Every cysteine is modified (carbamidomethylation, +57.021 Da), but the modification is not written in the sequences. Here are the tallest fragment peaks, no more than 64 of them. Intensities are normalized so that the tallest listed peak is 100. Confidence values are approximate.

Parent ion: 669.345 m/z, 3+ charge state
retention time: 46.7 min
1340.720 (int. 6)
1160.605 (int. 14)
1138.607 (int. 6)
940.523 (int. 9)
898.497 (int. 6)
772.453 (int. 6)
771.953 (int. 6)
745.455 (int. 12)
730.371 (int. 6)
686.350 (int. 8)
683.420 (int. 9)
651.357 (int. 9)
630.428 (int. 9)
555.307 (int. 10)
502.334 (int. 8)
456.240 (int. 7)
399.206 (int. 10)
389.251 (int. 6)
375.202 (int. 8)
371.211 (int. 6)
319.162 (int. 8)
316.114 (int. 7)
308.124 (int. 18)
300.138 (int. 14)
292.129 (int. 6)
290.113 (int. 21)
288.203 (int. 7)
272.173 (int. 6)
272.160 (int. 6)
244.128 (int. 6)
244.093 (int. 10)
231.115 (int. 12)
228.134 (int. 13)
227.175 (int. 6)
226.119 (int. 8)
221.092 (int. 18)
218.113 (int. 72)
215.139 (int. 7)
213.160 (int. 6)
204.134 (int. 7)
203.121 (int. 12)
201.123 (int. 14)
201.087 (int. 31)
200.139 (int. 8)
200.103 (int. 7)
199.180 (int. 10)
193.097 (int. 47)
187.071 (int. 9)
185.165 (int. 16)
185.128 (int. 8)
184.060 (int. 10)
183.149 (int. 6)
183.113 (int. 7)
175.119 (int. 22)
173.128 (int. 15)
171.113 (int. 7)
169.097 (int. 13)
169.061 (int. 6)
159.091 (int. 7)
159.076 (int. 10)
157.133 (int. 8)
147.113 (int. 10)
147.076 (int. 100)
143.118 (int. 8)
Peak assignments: 147.076 is y1 +Q, 218.113 is y2 +A, 221.092 is b2 +GY, 308.124 is b3 +S, 1160.605 is b10, 730.371 is b13++ +PAM, 200.103 is y2-H2O, 201.087 is y2-NH3, 290.113 is b3-H2O, 193.097 is a2, 143.118 is internal VA-CO, 169.097 is internal PA, 171.113 is internal VA, 173.128 is internal SL-CO, 183.113 is internal SL-H2O, 185.165 is internal VI-CO, 200.139 is internal LN-CO, 201.123 is internal SL, 203.121 is internal MV-CO, 213.160 is internal VI, 228.134 is internal LN, 231.115 is internal MV, 244.093 is internal NE, 300.138 is internal PAM, 399.206 is internal PAMV, 456.240 is internal RPAM
Proposed peptide: GYSLNEQVIRPAMVMVAQ [0.90]
Chemical formula: C87H144N24O26S2
Explained intensity: 62%
Cleavages seen: 6 of 17
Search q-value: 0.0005
Residues whose order the peaks leave open: G1-Y2, L4-R10, P11-M13, V14-V16

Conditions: Material from Aliivibrio salmonicida LFI1238 was analysed. Sample conditions: strain: LFI1238; medium: minimal medium with 1% beta-chitin as sole carbon source; time: mid-exponential phase. Protease for the digest: trypsin. Measured on Q Exactive (HCD).